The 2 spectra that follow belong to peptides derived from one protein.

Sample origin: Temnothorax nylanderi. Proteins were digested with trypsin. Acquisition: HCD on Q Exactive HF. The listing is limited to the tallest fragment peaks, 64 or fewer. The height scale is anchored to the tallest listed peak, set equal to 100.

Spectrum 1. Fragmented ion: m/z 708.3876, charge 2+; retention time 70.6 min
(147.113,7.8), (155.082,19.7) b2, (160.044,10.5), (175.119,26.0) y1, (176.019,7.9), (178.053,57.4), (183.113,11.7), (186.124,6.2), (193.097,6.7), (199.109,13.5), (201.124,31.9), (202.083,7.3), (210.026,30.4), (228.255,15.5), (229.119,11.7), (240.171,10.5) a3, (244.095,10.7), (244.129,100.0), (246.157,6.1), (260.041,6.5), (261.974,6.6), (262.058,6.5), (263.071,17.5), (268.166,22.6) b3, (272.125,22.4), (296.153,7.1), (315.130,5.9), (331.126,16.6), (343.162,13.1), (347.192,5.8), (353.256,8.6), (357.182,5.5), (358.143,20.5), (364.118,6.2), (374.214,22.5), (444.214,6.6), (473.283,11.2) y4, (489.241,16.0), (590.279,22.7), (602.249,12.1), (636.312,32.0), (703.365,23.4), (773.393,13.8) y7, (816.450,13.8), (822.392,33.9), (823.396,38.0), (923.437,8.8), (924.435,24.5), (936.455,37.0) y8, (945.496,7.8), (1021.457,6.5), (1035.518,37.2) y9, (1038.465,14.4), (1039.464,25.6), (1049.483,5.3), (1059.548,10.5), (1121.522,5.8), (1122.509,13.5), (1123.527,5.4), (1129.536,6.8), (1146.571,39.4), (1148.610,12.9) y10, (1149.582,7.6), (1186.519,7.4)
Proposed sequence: GPLIVYGQDQGIR (confident)
Probably co-isolated: EVM[Oxidation]DTWFDQAR, 2+, precursor 707.31. Ions: b2 229.12 | y2 246.16 | y3 374.21 | y4 489.24 | y5 636.31 | y6 822.39 | y7 923.44 | y8 1038.47

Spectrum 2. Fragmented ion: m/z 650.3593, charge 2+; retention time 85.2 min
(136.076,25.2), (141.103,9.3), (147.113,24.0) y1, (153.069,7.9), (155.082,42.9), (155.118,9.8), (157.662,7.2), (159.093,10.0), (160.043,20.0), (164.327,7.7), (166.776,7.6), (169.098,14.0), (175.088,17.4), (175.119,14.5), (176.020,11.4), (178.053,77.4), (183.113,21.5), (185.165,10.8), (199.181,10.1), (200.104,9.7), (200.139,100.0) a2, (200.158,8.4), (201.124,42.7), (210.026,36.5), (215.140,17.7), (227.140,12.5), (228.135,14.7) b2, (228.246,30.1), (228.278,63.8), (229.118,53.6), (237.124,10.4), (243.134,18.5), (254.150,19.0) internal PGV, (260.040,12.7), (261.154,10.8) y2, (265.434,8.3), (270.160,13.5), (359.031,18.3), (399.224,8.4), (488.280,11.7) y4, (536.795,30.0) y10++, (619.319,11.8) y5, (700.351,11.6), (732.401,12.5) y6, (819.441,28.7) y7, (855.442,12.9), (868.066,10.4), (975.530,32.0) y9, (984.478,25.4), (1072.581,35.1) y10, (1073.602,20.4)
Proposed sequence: NIPGVSLMNINK (confident)

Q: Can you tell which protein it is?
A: 60S ribosomal protein L4 (DBV15_00786, A0A4S2KKB3, Temnothorax longispinosus).

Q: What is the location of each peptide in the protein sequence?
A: GPLIVYGQDQGIR (218-230), NIPGVSLMNINK (235-246).

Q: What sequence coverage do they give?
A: 25 of 924 residues covered (3%).